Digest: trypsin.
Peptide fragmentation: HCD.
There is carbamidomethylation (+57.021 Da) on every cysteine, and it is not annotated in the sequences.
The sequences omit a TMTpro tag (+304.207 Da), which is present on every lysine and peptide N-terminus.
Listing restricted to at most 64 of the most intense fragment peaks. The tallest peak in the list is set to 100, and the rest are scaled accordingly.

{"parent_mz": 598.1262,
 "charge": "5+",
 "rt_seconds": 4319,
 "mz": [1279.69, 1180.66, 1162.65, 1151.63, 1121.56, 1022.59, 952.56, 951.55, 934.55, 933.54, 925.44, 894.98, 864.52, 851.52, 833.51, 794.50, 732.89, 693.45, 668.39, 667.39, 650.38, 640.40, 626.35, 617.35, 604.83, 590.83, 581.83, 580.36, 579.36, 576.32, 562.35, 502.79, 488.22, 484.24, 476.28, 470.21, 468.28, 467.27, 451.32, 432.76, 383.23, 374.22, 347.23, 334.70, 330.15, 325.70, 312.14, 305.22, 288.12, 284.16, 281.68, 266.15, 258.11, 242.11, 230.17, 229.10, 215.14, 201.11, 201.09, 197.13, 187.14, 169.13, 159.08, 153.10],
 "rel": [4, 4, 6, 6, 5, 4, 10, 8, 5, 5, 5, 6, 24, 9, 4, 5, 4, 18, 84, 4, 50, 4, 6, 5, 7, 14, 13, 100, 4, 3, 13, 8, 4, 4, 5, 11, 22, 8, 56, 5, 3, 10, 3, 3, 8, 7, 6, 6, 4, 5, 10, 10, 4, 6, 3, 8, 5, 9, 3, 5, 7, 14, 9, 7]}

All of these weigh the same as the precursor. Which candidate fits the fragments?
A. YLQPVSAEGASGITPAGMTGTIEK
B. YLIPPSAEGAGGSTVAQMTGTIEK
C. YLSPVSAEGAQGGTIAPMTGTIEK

C, sequence YLSPVSAEGAQGGTIAPMTGTIEK.

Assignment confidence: high
Fragment ions:
159.08: internal-SA
169.13: internal-PV-CO
187.14: internal-TI-CO
197.13: internal-PV
201.09: internal-AE
201.11: internal-PM-CO
215.14: internal-TI
229.10: internal-PM
258.11: internal-AEG
266.15: internal-SPV-H2O
281.68: y2-H2O(2+)
284.16: internal-SPV
288.12: internal-SAE
305.22: cleaved tag
312.14: internal-PMT-H2O
330.15: internal-PMT
347.23: y3(2+)
383.23: internal-TIAP
451.32: y1
468.28: b1
484.24: internal-PVSAE
488.22: internal-PMTGT
562.35: y2-H2O
580.36: y2
581.83: y8-H2O(2+)
590.83: y8(2+)
617.35: y9-H2O(2+)
626.35: y9(2+)
640.40: a3
650.38: b3-H2O
668.39: b3
693.45: y3
794.50: y4
833.51: y5-H2O
851.52: y5
864.52: b5
933.54: b6-H2O
934.55: y6-H2O
951.55: b6
952.56: y6
1022.59: b7
1151.63: b8
1162.65: y8-H2O
1180.66: y8
1279.69: b10